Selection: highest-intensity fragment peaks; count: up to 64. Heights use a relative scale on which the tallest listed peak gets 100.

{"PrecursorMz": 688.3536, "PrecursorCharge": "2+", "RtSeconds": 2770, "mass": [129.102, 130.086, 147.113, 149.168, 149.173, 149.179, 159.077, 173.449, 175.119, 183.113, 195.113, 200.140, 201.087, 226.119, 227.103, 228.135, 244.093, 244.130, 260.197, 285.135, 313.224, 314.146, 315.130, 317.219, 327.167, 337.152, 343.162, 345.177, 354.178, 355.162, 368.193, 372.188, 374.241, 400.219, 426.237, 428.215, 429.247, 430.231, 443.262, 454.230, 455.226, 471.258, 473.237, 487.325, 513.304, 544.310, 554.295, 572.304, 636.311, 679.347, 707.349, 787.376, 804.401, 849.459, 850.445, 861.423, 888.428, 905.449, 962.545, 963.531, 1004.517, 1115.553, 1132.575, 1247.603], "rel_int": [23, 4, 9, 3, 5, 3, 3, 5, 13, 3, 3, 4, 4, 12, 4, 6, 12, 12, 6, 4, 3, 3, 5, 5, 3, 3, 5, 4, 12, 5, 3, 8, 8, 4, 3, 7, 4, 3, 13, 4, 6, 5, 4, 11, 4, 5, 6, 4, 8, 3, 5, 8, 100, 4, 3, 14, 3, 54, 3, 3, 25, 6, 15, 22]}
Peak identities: 175.119 y1, 636.311 y5, 707.349 y6, 354.178 y6^2, 804.401 y7, 905.449 y8, 1004.517 y9, 1132.575 y10, 1247.603 y11, 244.130 b2, 372.188 b3, 471.258 b4, 572.304 b5, 787.376 y7-NH3, 888.428 y8-NH3, 1115.553 y10-NH3, 226.119 b2-H2O, 227.103 b2-NH3, 355.162 b3-NH3, 454.230 b4-NH3, 554.295 b5-H2O, 443.262 a4, 544.310 a5, 679.347 parent-H2O^2, 200.140 int QV-CO, 228.135 int QV, 244.093 int DQ, 327.167 int TPAG, 343.162 int DQV, 426.237 int QVTP
ID: KDQVTPAGQFER - almost certain
PTMs: none; Monoisotopic mass: 1374.6892 Da; Mass error: +2.5 ppm; Share of listed intensity explained: 69%; Cleavages seen: 8 of 11; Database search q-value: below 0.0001; Measured neutral mass: 1374.693 Da; Order not fixed by the main ion series: G8-E11

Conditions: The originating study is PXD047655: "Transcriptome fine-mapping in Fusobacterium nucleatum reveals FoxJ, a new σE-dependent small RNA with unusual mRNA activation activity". Sampled organism(s): Fusobacterium nucleatum subsp. nucleatum ATCC 23726. Sample details: strain: ATCC 23726; material: cells; genome: NZ_CP028109.1. Proteins were proteolysed with trypsin. Mass spectrometer: Orbitrap Fusion. Fragmentation method: HCD.